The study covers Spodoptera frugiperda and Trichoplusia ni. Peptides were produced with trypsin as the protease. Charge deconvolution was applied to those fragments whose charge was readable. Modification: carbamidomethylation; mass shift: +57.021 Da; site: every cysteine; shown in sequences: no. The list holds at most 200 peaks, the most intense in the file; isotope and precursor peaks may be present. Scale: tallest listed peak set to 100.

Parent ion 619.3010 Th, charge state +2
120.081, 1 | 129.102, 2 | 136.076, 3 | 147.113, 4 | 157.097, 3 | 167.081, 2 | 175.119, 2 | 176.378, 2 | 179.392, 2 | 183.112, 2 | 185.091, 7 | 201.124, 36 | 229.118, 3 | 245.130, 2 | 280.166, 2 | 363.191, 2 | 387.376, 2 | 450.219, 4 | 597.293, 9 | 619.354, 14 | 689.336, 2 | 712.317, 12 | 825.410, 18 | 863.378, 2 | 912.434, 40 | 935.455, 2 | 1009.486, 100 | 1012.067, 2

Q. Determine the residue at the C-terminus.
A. K, lysine.

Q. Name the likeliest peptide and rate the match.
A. DLPSLDFSTDK (secure)

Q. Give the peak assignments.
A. {"1009.486": "y9", "912.434": "y8", "201.124": "a2", "825.410": "y7", "712.317": "y6", "597.293": "y5", "185.091": "internal PS", "450.219": "y4", "147.113": "y1", "229.118": "b2", "157.097": "internal PS-CO", "129.102": "y1-H2O", "363.191": "y3", "167.081": "internal PS-H2O", "120.081": "Imm-F"}

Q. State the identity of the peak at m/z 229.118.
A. The m/z 229.118 peak is b2, meaning the first 2 residues (DL), charge 1+.

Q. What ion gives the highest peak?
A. The signal at m/z 1009.486 is annotated y9: the last 9 residues (PSLDFSTDK), charge 1+.